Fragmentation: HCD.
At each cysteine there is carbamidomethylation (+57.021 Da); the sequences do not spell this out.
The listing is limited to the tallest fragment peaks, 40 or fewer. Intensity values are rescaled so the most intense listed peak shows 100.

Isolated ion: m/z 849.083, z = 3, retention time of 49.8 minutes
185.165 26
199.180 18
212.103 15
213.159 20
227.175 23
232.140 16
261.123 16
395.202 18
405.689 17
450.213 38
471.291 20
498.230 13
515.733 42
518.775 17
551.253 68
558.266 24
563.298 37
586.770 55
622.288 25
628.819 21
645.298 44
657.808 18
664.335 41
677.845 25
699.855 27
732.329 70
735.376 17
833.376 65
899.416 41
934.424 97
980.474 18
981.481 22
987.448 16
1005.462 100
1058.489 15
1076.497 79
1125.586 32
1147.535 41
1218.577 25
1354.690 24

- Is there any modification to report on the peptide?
  No.

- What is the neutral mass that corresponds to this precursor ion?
  Multiplying (m/z − 1.00728) by 3 gives a neutral mass of 2544.227 Da.

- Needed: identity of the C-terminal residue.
  R, arginine.

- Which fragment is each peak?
  232.140 y2 +GR, 395.202 y3 +Y, 558.266 y4 +Y, 645.298 y5 +S, 732.329 y6 +S, 833.376 y7 +T, 934.424 y8 +T, 1005.462 y9 +A, 1076.497 y10 +A, 1147.535 y11 +A, 1218.577 y12 +A, 227.175 b2 +LL, 1125.586 b13, 987.448 y9-H2O, 1058.489 y10-H2O, 199.180 a2, 212.103 internal PN, 498.230 internal PNSGAA

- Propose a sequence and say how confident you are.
  1) LLPNSGAAATSAAMAAAAATTSSYYGR - very strong, 99%

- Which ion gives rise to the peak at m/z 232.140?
  m/z 232.140 is assigned as y2, that is, the last 2 residues (GR), charge 1+.

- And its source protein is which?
  RNA-binding protein 4B (RBM4B, Q9BQ04), residues 275 to 301.

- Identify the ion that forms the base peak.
  The peak at m/z 1005.462 is y9: the last 9 residues (ATTSSYYGR), charge 1+.

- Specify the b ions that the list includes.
  b2 and b13.